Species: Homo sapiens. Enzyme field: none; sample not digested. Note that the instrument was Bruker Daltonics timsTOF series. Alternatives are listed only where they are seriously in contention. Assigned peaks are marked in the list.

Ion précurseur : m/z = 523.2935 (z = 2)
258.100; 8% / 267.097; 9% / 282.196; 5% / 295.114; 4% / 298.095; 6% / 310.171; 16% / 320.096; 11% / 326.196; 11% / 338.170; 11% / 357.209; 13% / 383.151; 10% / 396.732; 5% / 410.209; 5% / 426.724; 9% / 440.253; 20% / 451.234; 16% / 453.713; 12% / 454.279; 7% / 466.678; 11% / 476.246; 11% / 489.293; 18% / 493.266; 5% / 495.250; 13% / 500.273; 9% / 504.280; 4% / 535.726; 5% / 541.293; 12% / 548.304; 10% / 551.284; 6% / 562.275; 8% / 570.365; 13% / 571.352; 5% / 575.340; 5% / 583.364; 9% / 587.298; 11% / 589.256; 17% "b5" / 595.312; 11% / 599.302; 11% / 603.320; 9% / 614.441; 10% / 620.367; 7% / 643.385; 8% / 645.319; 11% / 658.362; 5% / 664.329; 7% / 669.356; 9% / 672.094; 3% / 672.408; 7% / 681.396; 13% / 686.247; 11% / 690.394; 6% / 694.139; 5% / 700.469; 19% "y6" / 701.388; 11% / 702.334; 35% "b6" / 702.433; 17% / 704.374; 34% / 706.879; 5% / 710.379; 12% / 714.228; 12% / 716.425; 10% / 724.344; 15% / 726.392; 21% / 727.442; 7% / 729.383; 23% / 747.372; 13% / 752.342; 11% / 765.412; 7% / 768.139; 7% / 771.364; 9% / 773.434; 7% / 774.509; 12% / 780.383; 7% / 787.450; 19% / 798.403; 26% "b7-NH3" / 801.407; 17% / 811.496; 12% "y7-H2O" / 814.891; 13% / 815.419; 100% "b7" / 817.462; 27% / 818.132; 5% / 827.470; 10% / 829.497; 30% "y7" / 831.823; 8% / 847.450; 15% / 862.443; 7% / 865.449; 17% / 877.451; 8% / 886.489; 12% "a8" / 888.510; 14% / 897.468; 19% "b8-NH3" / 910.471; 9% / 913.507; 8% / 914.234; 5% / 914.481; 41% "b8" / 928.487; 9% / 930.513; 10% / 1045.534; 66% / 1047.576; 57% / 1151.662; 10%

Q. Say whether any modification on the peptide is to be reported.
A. Negative.

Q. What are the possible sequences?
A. SEESRILVL
Certainty: 99%

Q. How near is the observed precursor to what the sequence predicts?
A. The error is -8.7 ppm relative to the theoretical m/z of 523.2980.

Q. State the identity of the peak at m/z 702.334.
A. The annotation at m/z 702.334 is b6, which stands for the first 6 residues (SEESRI), charge 1+.

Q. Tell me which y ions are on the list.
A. y6 and y7.